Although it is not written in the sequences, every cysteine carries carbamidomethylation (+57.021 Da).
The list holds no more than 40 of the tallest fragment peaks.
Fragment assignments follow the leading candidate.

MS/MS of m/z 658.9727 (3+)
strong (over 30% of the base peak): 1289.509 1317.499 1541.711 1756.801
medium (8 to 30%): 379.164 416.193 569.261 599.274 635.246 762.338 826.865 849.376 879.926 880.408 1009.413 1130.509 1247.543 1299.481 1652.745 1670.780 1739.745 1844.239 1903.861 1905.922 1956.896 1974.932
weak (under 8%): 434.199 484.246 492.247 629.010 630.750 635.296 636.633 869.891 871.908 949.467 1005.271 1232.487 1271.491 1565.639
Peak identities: 379.164 [int(SQY)], 416.193 [b4-H2O+], 434.199 [b4+], 484.246 [y4+], 492.247 [int(SQYL)], 569.261 [y9++], 599.274 [y5+], 635.296 [y15+++], 762.338 [y6+], 826.865 [y13-NH3++], 849.376 [y7+], 869.891 [y14-H2O++], 949.467 [b8-NH3+], 1009.413 [y8+], 1247.543 [y10-H2O+], 1541.711 [y12+], 1652.745 [y13-NH3+], 1739.745 [b14-H2O+], 1756.801 [y14+], 1903.861 [y15+]
Peptide call: AFSQYLQKCSYDEHAK
Confidence: confident, 99%
Runners-up: nothing close
Modifications: only the fixed ones | Elemental formula: C87H127N23O28S | Theoretical neutral mass: 1973.8942 Da | Precursor error: +1.1 ppm | Intensity explained: 52% | Backbone bonds with an ion: 9 of 15 | Protein's organism: Mus musculus | Measured neutral mass: 1973.896 Da | Peptide ends: one end was not made by the enzyme | Residues the ladder does not order: S3-Q4, Y5-Q7, E13-K16

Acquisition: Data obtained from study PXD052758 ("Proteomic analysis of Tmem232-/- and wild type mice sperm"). This one is from Mus musculus. The sample was digested using trypsin. The mass spectrometer used for acquisition was timsTOF Pro. Processing: isotope clusters collapsed and converted to charge 1; other peaks left as measured.